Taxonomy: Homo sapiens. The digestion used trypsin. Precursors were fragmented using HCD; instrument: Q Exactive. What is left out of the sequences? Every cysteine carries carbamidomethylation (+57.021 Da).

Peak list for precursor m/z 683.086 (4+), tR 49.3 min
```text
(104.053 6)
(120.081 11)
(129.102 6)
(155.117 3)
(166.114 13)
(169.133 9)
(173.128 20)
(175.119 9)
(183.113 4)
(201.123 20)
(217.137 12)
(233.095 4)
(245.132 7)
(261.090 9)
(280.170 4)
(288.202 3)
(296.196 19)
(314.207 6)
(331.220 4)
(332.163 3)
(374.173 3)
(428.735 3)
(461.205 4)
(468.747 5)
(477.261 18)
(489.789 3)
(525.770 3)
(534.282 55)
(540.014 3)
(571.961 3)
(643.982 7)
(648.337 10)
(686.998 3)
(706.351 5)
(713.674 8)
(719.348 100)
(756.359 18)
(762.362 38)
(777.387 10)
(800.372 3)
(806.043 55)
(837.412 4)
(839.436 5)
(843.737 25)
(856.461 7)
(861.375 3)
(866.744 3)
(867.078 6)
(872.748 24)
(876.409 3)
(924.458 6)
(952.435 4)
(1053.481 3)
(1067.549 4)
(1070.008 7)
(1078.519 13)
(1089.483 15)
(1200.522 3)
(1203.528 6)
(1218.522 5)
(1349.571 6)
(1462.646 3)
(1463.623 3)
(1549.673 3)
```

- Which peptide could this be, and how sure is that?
  LSLMEPESEFRDIDNPPAEVERR
Confidence: almost certain

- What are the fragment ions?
  y1 +R = 175.119; y2 +R = 331.220; y2^2 = 166.114; y4^2 +VE = 280.170; y7 +PAE = 856.461; y7^2 = 428.735; y8^2 +P = 477.261; y9 +N = 1067.549; y9^2 = 534.282; y11^2 +ID = 648.337; y14^3 +FRD = 571.961; y16^3 +SE = 643.982; y17^3 +E = 686.998; y18^2 +P = 1078.519; y18^3 = 719.348; y19^3 +E = 762.362; y20^3 +M = 806.043; y21^3 +L = 843.737; y22^3 +S = 872.748; b2 +LS = 201.123; b3 +L = 314.207; y7-NH3 = 839.436; y8-NH3^2 = 468.747; y9-NH3^2 = 525.770; y18-NH3^2 = 1070.008; b2-H2O = 183.113; b3-H2O = 296.196; a2 = 173.128; internal LM-CO = 217.137; internal ME-CO = 233.095; internal LM = 245.132; internal ME = 261.090; internal SLM = 332.163; internal LME = 374.173; internal SLME = 461.205; M immonium = 104.053; F immonium = 120.081

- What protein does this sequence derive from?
  Perilipin-1 (PLIN1, O60240), residues 407 to 429.